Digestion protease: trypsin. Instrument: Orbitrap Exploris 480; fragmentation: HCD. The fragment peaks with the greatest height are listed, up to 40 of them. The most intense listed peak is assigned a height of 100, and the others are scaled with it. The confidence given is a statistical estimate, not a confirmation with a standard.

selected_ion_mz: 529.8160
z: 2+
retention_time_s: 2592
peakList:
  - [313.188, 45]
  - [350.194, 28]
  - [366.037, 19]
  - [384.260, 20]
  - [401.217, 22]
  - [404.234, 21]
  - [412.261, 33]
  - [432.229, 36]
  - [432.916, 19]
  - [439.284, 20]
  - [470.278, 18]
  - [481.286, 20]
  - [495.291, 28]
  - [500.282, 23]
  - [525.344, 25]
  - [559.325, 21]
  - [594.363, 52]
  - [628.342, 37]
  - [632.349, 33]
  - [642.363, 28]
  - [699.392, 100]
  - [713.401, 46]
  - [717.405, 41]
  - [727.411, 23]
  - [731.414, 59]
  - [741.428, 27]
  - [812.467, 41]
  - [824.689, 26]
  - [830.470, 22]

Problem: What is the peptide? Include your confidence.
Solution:
- VVGGVFASLLP (0.99)

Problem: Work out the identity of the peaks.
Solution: b8-H2O (699.392), b4 (313.188), b9-H2O (812.467), b8 (717.405), b5 (412.261), b9 (830.470), b6 (559.325), a5 (384.260)

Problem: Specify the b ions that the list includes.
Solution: b4, b5, b6, b8 and b9.

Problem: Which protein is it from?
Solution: DUF3817 domain-containing protein (MXAN_7409, Q1CVQ8), residues 72 to 82.

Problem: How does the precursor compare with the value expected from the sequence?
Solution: The calculated m/z comes out at 529.8159, for an error of +0.3 ppm.

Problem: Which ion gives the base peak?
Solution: You are looking at b8-H2O at m/z 699.392, which corresponds to the first 8 residues (VVGGVFAS), charge 1+ after loss of water.